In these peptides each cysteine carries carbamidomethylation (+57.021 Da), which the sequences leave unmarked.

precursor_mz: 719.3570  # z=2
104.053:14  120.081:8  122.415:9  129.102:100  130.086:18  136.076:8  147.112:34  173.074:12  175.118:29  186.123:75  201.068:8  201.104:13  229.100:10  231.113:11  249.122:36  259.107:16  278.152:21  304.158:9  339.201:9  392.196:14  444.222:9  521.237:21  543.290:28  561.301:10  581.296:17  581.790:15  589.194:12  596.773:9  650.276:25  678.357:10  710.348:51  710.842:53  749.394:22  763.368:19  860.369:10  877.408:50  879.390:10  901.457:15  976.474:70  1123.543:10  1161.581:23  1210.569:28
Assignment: EFGKVNLEENMK
Match confidence: 99%
PTMs: none; Molecular formula: C62H100N16O21S; Precursor error: +1.7 ppm; Bond coverage: 9 of 11; Protein: 2-cys peroxiredoxin (BATR1942_04875, A0ABM5LVR2); Organism: Bacillus atrophaeus; Order not shown by the fragments: E1-F2, G3-K4
Assignments: 147.112 is y1, 278.152 is y2, 392.196 is y3, 521.237 is y4, 650.276 is y5, 763.368 is y6, 877.408 is y7, 976.474 is y8, 1161.581 is y10, 581.296 is y10^2, 561.301 is b5, 129.102 is y1-H2O, 130.086 is y1-NH3, 860.369 is y7-NH3, 259.107 is b2-H2O, 444.222 is b4-H2O, 543.290 is b5-H2O, 249.122 is a2, 710.348 is parent-H2O^2, 710.842 is parent-NH3^2, 186.123 is internal-GK, 104.053 is imm M, 120.081 is imm F

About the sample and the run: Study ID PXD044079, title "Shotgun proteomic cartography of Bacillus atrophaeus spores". Species of origin: Bacillus atrophaeus ATCC 9372. Proteins were subjected to digestion with trypsin. Spectra were acquired on Q Exactive HF.